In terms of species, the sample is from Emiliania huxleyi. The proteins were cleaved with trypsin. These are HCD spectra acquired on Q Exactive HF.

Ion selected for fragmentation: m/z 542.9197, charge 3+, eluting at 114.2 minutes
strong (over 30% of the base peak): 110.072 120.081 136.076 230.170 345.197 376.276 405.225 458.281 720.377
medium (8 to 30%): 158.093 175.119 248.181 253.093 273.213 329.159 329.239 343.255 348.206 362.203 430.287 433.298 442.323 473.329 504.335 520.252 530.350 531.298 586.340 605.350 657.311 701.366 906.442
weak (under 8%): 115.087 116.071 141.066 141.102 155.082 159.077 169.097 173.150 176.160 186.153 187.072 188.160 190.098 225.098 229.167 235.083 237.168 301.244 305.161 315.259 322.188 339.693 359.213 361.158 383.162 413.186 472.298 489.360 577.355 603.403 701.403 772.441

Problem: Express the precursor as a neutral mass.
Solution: 1625.737 Da, obtained as 3 × (m/z − 1.00728).

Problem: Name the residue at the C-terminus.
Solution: Arginine, written R.

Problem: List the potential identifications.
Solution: (+229.16)-DIFDADHDM(+15.99)FR (confidence 99%)

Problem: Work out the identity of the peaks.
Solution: 110.072: imm. H | 120.081: imm. F | 158.093: y1-NH3 | 175.119: y1 | 230.170: tag ion | 305.161: y2-NH3 | 322.188: y2 | 329.159: y5-CH4SO 2+ | 345.197: b1 | 361.158: y5 2+ | 405.225: y3-CH4SO | 430.287: a2 | 458.281: b2 | 520.252: y4-CH4SO | 577.355: a3 | 605.350: b3 | 657.311: y5-CH4SO | 720.377: b4 | 906.442: b6

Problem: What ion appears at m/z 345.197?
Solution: The ion observed at m/z 345.197 is b1. It represents the first residue (D), charge 1+.

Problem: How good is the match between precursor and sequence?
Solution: Theory gives m/z 542.9188; the error is then +1.6 ppm.